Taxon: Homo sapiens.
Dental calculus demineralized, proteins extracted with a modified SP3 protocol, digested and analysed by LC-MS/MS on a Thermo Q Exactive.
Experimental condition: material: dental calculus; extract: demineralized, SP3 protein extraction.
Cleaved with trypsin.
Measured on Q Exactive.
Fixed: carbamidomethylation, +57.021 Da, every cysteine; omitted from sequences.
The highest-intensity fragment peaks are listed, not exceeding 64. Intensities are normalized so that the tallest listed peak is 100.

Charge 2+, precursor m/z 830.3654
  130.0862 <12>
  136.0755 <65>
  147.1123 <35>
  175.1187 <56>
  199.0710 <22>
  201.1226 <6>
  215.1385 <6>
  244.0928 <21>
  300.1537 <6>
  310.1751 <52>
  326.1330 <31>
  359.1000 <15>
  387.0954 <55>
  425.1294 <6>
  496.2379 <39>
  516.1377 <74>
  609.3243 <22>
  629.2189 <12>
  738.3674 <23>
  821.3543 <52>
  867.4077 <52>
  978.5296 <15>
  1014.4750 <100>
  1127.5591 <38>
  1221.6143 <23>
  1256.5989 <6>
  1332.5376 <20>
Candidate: QN(+0.98)CELFEQ(+0.98)LGEYK
Confidence: confident, 99%
Formula: C72H106N16O27S | Intensity explained: 79% | Bonds covered: 10 of 12 | From protein: Albumin (ALB, P02768) | Organism: Homo sapiens | Neutral mass: 1658.716 Da | Residues the ladder does not order: Q1-N2, G10-E11
Labelled peaks:
y1-NH3 130.0862
Imm-Y 136.0755
y1 147.1123
b2 244.0928
int. Q(+0.98)LG 300.1537
y2 310.1751
b3-NH3 387.0954
y4 496.2379
b4-NH3 516.1377
y5 609.3243
b5-NH3 629.2189
y6 738.3674
parent-H2O++ 821.3543
y7 867.4077
y8 1014.4750
y9 1127.5591
y10 1256.5989
b11-H2O 1332.5376